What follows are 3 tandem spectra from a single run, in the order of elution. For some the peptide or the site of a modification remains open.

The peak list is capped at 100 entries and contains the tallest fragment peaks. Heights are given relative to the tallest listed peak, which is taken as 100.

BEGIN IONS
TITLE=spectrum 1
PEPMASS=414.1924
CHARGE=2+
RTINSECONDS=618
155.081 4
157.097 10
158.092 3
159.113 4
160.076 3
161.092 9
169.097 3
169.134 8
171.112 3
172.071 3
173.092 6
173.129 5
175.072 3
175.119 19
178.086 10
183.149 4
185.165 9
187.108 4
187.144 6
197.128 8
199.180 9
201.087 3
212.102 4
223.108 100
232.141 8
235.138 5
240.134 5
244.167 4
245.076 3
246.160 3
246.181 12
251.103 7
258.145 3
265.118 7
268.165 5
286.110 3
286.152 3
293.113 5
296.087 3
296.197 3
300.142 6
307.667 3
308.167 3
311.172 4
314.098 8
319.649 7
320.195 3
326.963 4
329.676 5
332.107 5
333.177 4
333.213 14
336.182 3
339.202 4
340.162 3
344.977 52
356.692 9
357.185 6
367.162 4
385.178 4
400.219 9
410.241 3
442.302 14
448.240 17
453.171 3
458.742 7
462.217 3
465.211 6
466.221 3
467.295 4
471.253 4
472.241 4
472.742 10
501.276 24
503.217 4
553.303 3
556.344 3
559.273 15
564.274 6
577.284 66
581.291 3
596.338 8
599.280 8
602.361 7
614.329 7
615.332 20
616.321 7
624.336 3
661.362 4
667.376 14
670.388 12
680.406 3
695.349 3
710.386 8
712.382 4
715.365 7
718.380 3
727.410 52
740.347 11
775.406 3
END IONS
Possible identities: no confident match

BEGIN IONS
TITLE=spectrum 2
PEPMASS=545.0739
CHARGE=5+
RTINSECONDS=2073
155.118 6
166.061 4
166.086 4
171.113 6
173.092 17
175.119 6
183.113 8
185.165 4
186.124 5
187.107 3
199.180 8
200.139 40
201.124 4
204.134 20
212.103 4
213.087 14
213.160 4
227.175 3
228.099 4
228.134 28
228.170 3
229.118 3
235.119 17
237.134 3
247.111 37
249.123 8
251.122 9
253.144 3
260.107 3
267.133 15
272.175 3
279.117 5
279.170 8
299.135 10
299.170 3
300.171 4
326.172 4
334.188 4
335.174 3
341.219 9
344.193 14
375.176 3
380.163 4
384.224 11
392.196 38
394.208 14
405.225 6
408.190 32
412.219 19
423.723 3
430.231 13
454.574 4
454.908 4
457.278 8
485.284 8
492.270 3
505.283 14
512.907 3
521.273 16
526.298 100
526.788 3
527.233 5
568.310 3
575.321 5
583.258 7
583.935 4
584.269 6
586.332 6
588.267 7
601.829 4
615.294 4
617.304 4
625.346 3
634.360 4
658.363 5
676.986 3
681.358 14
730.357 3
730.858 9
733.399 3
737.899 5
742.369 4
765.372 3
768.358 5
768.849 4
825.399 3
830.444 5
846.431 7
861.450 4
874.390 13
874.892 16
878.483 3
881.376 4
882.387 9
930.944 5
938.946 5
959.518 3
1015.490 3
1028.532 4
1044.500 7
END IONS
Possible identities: no confident match

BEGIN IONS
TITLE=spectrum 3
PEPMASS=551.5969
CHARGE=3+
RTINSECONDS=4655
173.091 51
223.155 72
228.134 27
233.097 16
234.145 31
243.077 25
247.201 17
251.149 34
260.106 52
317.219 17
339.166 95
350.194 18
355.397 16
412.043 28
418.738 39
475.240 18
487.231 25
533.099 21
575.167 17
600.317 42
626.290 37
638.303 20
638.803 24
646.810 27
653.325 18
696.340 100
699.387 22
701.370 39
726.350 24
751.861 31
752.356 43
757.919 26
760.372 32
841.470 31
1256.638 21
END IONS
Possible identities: unassigned

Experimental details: Source organism: Nicotiana benthamiana. Sample details: material: leaf; treatment: AZD-8055 (TOR inhibitor); dose: 10 µM. Digested with trypsin. Note that the data were acquired on Q Exactive with HCD fragmentation.